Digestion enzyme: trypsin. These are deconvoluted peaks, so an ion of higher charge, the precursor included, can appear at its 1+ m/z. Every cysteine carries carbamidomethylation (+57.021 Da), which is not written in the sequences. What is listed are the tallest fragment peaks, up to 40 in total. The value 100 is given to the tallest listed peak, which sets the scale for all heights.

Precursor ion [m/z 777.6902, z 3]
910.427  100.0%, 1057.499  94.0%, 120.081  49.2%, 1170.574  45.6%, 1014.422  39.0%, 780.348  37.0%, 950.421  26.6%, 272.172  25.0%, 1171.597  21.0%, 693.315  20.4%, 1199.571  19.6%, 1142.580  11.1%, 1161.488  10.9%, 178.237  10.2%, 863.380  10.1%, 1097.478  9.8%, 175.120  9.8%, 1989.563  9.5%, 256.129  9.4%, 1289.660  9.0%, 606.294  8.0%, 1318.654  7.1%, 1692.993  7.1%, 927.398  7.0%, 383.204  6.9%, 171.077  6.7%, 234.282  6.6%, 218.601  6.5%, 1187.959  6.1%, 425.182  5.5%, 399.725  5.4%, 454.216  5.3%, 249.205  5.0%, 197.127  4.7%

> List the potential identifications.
{"RPEPLSDDFLFSM(+15.99)SSSTENR": 0.99}

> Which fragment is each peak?
175.120 y(1), 606.294 y(5), 693.315 y(6), 780.348 y(7), 927.398 y(8), 1014.422 y(9), 1161.488 y(10), 383.204 b(3), 910.427 b(8), 1057.499 b(9), 1170.574 b(10), 863.380 b(15)^2, 950.421 y(9)-CH4SO, 1142.580 a(10), 120.081 Imm-F

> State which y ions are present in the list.
y1, y5, y6, y7, y8, y9 and y10.

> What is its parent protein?
Tight junction protein ZO-1 isoform X1 (LOC118277837, A0A9R0DGR8, Spodoptera frugiperda), residues 852 to 871; it is shared, with other genes numbering 2.

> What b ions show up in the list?
b3, b8, b9, b10 and b15.